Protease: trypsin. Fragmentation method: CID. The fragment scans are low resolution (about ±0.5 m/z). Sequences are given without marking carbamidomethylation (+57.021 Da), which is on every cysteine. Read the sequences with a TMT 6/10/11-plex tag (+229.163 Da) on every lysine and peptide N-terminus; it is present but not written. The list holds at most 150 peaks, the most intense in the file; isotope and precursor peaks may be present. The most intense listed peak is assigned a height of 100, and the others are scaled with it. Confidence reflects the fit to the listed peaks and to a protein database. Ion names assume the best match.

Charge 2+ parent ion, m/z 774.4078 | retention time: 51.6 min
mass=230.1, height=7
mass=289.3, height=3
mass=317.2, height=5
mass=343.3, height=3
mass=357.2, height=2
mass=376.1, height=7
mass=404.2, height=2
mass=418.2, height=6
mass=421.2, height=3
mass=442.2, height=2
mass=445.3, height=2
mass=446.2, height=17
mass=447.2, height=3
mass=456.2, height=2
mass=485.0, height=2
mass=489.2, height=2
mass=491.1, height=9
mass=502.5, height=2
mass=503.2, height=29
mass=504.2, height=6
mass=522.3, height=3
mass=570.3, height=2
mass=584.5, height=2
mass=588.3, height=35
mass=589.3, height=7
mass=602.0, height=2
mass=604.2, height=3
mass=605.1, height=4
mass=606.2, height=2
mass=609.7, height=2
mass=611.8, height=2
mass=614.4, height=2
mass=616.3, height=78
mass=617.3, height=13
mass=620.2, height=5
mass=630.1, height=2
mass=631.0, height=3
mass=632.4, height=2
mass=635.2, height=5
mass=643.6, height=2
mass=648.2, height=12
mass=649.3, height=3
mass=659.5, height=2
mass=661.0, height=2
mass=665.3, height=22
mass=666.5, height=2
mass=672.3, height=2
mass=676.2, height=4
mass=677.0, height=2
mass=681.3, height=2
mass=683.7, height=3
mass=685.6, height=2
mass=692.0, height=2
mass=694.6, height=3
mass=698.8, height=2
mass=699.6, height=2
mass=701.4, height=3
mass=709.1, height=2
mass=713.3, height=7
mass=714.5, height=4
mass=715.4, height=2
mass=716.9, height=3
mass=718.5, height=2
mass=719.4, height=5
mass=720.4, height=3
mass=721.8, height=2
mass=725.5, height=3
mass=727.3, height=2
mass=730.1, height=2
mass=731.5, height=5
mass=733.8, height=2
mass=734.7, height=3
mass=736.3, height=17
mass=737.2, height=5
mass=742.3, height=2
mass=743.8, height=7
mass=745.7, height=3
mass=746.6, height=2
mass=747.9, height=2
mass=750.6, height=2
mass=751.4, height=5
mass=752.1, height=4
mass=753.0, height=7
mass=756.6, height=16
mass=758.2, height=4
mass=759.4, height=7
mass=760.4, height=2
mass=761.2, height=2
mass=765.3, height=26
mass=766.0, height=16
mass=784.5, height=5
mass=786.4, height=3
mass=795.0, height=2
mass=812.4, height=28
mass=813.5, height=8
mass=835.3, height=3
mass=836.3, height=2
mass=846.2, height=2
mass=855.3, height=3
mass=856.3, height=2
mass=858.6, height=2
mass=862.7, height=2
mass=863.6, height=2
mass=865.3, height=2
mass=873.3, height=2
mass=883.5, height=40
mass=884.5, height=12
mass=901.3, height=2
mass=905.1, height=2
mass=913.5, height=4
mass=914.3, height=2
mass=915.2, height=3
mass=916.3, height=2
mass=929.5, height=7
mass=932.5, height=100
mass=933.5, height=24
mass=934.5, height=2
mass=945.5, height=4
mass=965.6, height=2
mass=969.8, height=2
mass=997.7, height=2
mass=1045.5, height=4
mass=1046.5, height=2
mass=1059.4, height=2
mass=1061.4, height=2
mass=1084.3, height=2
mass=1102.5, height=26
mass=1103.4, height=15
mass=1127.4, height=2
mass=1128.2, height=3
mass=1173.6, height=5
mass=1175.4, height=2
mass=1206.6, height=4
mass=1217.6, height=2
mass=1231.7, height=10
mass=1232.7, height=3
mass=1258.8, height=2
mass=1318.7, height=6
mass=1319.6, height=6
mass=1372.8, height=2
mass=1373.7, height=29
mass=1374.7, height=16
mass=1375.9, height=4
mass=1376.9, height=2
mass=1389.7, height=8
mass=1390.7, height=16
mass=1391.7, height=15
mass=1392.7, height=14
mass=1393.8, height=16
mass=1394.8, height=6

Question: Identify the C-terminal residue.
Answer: The residue is arginine (R).

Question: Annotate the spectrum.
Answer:
* 421.2 = y3
* 665.3 = y5
* 736.3 = y6
* 835.3 = y7
* 932.5 = y8
* 1045.5 = y9
* 1102.5 = y10
* 1231.7 = y11
* 317.2 = b1
* 446.2 = b2
* 503.2 = b3
* 616.3 = b4
* 713.3 = b5
* 812.4 = b6
* 883.5 = b7
* 1373.7 = b11
* 648.2 = y5-NH3
* 719.4 = y6-NH3
* 289.3 = a1
* 588.3 = a4
* 765.3 = parent-H2O++
* 447.2 = b2 isotope
* 504.2 = b3 isotope
* 617.3 = b4 isotope
* 649.3 = y5-NH3 isotope
* 714.5 = b5 isotope
* 737.2 = y6 isotope
* 813.5 = b6 isotope
* 836.3 = y7 isotope
* 884.5 = b7 isotope
* 933.5 = y8 isotope
* 1046.5 = y9 isotope
* 1103.4 = y10 isotope
* 1232.7 = y11 isotope
* 1374.7 = b11 isotope

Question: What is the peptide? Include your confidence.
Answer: SEGLPVAPFMDR
P(correct): 99%

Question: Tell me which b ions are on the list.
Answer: b1, b2, b3, b4, b5, b6, b7 and b11.

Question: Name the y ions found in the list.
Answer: y3, y5, y6, y7, y8, y9, y10 and y11.

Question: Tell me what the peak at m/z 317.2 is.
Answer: The signal at m/z 317.2 corresponds to b1, namely the first residue (S), charge 1+.